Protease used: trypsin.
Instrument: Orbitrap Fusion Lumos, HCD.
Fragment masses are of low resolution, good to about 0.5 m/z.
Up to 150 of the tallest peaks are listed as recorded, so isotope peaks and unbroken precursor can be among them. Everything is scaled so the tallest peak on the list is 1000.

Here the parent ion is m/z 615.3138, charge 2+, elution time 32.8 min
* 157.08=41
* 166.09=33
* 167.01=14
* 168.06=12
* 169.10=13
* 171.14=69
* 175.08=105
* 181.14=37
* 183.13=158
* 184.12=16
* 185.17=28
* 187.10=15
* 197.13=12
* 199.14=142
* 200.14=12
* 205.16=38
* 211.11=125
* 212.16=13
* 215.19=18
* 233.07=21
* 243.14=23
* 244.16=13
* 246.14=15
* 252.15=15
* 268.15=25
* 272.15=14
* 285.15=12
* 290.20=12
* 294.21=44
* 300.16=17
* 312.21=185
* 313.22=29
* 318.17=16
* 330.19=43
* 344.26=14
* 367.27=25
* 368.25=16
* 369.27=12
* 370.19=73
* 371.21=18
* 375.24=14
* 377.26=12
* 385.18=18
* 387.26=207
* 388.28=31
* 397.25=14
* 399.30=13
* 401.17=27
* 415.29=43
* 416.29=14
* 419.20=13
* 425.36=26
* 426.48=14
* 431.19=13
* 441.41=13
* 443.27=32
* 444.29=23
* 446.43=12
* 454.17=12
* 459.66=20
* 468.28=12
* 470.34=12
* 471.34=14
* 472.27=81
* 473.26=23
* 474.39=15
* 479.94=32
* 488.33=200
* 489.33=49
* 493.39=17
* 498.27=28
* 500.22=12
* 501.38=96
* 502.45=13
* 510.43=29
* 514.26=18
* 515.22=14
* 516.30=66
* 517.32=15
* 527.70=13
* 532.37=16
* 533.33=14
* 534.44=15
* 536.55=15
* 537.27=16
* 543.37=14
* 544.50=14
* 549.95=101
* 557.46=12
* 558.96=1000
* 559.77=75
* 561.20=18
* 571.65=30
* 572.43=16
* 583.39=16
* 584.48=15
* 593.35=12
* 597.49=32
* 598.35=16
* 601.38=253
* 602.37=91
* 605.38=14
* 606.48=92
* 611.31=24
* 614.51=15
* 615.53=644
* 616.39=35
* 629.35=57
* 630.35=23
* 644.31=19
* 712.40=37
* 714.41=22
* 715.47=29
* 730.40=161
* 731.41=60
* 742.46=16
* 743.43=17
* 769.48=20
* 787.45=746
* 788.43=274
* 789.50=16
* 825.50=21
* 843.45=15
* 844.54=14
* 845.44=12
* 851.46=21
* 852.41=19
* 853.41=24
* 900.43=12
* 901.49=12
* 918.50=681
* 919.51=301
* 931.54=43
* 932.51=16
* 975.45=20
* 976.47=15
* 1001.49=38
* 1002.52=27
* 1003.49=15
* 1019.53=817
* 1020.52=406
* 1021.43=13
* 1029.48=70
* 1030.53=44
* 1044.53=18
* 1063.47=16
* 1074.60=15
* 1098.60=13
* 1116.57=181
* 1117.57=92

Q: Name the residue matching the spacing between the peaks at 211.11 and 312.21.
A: Here the gap is 101.10, a match for threonine (T) with its residue mass of 101.05.

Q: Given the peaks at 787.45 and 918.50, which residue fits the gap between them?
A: That is a gap of 131.05, so it matches methionine (M) (residue mass 131.04).

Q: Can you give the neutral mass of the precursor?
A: The value is 1228.613 Da, the product of (m/z − 1.00728) and 2.

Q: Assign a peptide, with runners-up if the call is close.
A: LPTMGELTPDR (99%)

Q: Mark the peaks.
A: 157.08 y1-H2O+; 175.08 y1+; 183.13 a2+; 211.11 b2+; 294.21 b3-H2O+; 312.21 b3+; 370.19 y3-NH3+; 371.21 y3-NH3+ isotope; 387.26 y3+; 388.28 y3+ isotope; 415.29 a4+; 425.36 b4-H2O+; 443.27 b4+; 472.27 a5+; 488.33 y4+; 489.33 y4+ isotope; 501.38 y9-H2O++; 510.43 y9++; 549.95 y10-H2O++; 558.96 y10++; 601.38 y5+; 602.37 y5+ isotope; 606.48 precursor-H2O++; 611.31 b6-H2O+; 629.35 b6+; 630.35 b6+ isotope; 712.40 y6-H2O+; 714.41 a7+; 730.40 y6+; 731.41 y6+ isotope; 769.48 y7-H2O+; 787.45 y7+; 788.43 y7+ isotope; 825.50 b8-H2O+; 918.50 y8+; 919.51 y8+ isotope; 1001.49 y9-H2O+; 1019.53 y9+; 1020.52 y9+ isotope; 1116.57 y10+; 1117.57 y10+ isotope

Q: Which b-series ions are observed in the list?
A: b2, b3, b4 and b6.

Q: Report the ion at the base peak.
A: Assignment for m/z 558.96: y10++, i.e. the last 10 residues (PTMGELTPDR), charge 2+.

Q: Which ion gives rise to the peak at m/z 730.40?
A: m/z 730.40 is assigned as y6+, that is, the last 6 residues (ELTPDR), charge 1+.